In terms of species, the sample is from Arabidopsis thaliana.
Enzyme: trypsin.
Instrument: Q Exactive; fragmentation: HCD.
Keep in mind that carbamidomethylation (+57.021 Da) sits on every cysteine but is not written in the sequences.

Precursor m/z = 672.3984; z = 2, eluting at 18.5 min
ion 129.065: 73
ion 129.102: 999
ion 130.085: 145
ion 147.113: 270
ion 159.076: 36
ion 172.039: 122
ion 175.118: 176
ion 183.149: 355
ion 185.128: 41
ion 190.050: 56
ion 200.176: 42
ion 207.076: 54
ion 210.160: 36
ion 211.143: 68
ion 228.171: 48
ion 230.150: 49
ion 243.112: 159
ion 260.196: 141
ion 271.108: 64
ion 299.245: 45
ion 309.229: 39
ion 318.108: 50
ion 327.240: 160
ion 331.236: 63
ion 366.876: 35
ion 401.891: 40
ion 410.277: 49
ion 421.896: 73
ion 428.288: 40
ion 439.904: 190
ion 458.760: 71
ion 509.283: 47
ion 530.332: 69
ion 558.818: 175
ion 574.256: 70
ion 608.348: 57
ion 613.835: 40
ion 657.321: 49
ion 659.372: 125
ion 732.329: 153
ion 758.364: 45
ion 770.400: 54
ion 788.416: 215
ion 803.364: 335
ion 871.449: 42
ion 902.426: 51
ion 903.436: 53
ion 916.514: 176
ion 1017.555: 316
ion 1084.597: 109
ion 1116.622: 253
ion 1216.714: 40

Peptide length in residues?
12 amino acid residues.

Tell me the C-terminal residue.
Lysine (K).

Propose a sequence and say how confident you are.
KVVTKEEAQAIK [confident]

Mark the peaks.
147.113 (y1), 260.196 (y2), 331.236 (y3), 530.332 (y5), 659.372 (y6), 788.416 (y7), 916.514 (y8), 458.760 (y8++), 1017.555 (y9), 509.283 (y9++), 1116.622 (y10), 558.818 (y10++), 608.348 (y11++), 228.171 (b2), 327.240 (b3), 428.288 (b4), 1084.597 (b10), 129.102 (y1-H2O), 130.085 (y1-NH3), 770.400 (y7-H2O), 210.160 (b2-H2O), 211.143 (b2-NH3), 309.229 (b3-H2O), 410.277 (b4-H2O), 200.176 (a2), 299.245 (a3), 185.128 (internal AI), 230.150 (internal TK)